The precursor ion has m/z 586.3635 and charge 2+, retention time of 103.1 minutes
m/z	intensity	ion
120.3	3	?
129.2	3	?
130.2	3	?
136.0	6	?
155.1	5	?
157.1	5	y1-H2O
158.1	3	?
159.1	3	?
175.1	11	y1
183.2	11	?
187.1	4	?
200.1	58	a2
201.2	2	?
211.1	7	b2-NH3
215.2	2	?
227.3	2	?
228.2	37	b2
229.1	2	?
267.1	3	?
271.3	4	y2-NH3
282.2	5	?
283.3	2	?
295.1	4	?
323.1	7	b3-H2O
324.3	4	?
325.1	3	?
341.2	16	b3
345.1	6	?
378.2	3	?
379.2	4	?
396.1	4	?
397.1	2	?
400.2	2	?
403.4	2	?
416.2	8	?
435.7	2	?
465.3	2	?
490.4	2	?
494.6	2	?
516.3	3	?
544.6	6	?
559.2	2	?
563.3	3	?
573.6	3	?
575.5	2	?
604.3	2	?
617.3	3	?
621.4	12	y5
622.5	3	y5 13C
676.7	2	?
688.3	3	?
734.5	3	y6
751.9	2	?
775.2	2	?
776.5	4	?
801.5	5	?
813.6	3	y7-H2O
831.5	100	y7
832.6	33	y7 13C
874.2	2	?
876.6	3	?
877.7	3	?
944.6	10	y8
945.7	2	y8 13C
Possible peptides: {"NLIPISVFLR": "confident"}
Modified residues: none
Formula: C56H94N14O13
Monoisotopic mass: 1170.7125 Da
Error: -0.0 ppm
Intensity explained: 65%
Backbone bonds with an ion: 5 of 9
Source protein: Rv3651-like N-terminal domain-containing protein (MSMEI_6005, I7GA71)
Protein's organism: Mycolicibacterium smegmatis
Order not fixed by the main ion series: N1-L2, S6-L9

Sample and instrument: Material from Mycolicibacterium smegmatis was analysed. Experimental condition: material: whole cells; medium: Middlebrook 7H9; time: mid-exponential phase (OD600 0.8); genotype: wild type. Enzymatic digestion was performed using trypsin. Acquisition was done on Orbitrap Fusion. The fragment scans are low resolution (about ±0.5 m/z).